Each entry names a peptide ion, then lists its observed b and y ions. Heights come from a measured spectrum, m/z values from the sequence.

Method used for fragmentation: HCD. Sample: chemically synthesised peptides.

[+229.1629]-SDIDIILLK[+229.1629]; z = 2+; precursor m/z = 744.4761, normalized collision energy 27
1112.676=33 b8
1056.723=36 y7
999.592=29 b7
943.639=28 y6
886.508=43 b6
828.612=76 y5
773.424=36 b5
715.528=46 y4
660.340=100 b4
602.444=45 y3
545.313=22 b3
489.360=48 y2
432.229=84 b2
376.276=72 y1
317.202=12 b1

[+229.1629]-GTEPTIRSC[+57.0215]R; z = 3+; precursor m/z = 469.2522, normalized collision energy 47
715.382=11 b5
616.319=4 b9^2
614.335=5 b4
517.282=100 b3
509.759=3 y8^2
492.787=3 b7^2
445.237=35 y7^2
422.182=35 y3
388.239=66 b2
346.187=5 y5^2
335.150=8 y2
287.192=28 b1
175.119=48 y1

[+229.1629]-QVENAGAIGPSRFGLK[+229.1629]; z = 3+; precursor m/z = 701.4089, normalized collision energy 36
1516.880=5 y13
1331.800=8 y11
1090.657=17 y8
1069.584=13 b9
1033.636=7 y7
1012.562=23 b8
899.478=51 b7
872.999=71 y15^2
863.976=8 b15^2
828.441=24 b6
823.465=35 y14^2
771.420=13 b5
758.943=35 y13^2
705.389=16 b12^2
700.383=20 b4
693.450=23 y4
666.404=24 y11^2
637.893=4 y10^2
602.374=9 y9^2
586.340=24 b3
546.381=20 y3
545.832=11 y8^2
517.321=7 y7^2
489.360=24 y2
457.297=20 b2
376.276=100 y1
358.229=48 b1
120.081=19 imm F

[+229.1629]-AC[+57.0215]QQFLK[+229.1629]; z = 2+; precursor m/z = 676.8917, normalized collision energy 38
1052.576=27 y6
977.508=32 b6
892.545=15 y5
864.424=58 b5
764.487=27 y4
717.355=67 b4
636.428=51 y3
589.297=39 b3
489.360=52 y2
461.238=40 b2
376.276=100 y1
301.207=60 b1

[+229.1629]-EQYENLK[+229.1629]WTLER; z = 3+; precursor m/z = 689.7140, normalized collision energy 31
947.012=100 b11^2
893.420=13 b5
882.490=24 b10^2
854.965=22 y11^2
825.948=29 b9^2
790.935=10 y10^2
779.377=10 b4
775.424=19 b8^2
709.404=7 y9^2
704.373=11 y5
682.385=46 b7^2
650.335=12 b3
644.882=22 y8^2
587.861=8 y7^2
518.293=6 y4
487.271=9 b2
359.213=20 b1
175.119=57 y1

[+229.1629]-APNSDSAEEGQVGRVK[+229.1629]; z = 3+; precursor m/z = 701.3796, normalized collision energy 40
1503.797=5 y12
1388.770=8 y11
1301.737=8 y10
1230.700=15 y9
1187.538=6 b10
1130.516=10 b9
1101.658=16 y8
1001.474=20 b8
915.594=4 y6
901.466=64 y15^2
872.431=18 b7
852.939=13 y14^2
801.394=23 b6
795.918=10 y13^2
787.535=6 y5
752.402=7 y12^2
714.362=38 b5
694.888=41 y11^2
688.467=10 y4
651.372=8 y10^2
631.445=2 y3
599.335=5 b4
551.333=20 y8^2
512.303=13 b3
486.811=36 y7^2
475.344=30 y2
398.260=3 b2
394.271=5 y5^2
376.276=48 y1
344.737=3 y4^2
301.207=100 b1

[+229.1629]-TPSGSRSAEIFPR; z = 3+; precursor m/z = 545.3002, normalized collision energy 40
1215.653=3 b10
1206.623=5 y11
1102.569=14 b9
819.436=42 y7
732.404=21 y6
730.391=13 b12^2
681.864=21 b11^2
661.367=21 y5
659.356=12 b5
652.341=41 y12^2
608.330=33 b10^2
603.815=5 y11^2
572.324=23 b4
560.299=6 y10^2
551.788=100 b9^2
532.324=45 y4
515.303=15 b3
488.272=3 y8^2
487.267=4 b8^2
451.748=4 b7^2
419.240=21 y3
408.232=10 b6^2
331.218=48 b1
272.172=30 y2
210.124=3 y3^2
175.119=81 y1

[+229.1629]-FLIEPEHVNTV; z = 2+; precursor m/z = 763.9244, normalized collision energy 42
958.545=28 b6
829.502=5 b5
732.449=49 b4
603.407=28 b3
548.305=8 b7^2
490.323=37 b2
377.239=24 b1
219.134=2 y2
110.071=100 imm H

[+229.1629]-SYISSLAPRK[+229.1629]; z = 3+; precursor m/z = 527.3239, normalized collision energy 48
1100.699=4 y8
1048.588=1 b8
987.615=14 y7
951.535=5 b7
900.583=5 y6
880.498=5 b6
767.414=34 b5
700.467=6 y4
680.382=43 b4
632.385=3 y9^2
629.430=6 y3
602.848=2 b9^2
593.350=41 b3
550.853=4 y8^2
494.311=5 y7^2
480.266=100 b2
450.795=2 y6^2
407.279=3 y5^2
376.276=77 y1
350.737=3 y4^2
317.202=57 b1
315.218=7 y3^2

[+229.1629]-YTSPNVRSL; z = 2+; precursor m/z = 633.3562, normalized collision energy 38
891.477=17 b6
873.479=38 y8
792.409=64 b5
772.431=17 y7
685.399=22 y6
588.346=2 y5
581.313=100 b3
567.809=18 b8^2
524.293=88 b7^2
494.281=37 b2
474.303=11 y4
393.234=77 b1
375.235=16 y3
343.203=1 y6^2
219.134=40 y2
132.102=10 y1

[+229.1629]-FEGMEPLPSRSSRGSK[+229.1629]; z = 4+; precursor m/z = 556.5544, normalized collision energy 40
1033.523=5 b7
924.467=6 b15^2
923.986=8 y15^2
920.439=6 b6
859.464=8 y14^2
823.386=100 b5
774.390=2 b12^2
765.433=3 y12^2
700.912=27 y11^2
694.343=81 b4
652.386=6 y10^2
616.647=11 b15^3
616.326=10 y15^3
595.844=40 y9^2
573.312=13 y14^3
568.629=2 b13^3
563.303=98 b3
554.305=3 y13^3
547.317=3 y8^2
520.329=24 y3
510.625=2 y12^3
506.281=26 b2
467.611=81 y11^3
463.308=6 y2
435.260=3 y10^3
425.751=8 y6^2
397.565=16 y9^3
382.235=3 y5^2
377.239=18 b1
376.276=18 y1

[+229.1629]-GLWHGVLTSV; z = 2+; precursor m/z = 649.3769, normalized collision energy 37
992.588=1 b7
879.504=4 b6
780.435=7 b5
723.414=6 b4
586.355=11 b3
547.321=1 b8^2
496.798=9 b7^2
440.256=36 b6^2
400.276=6 b2
390.721=100 b5^2
306.166=2 y3
205.118=4 y2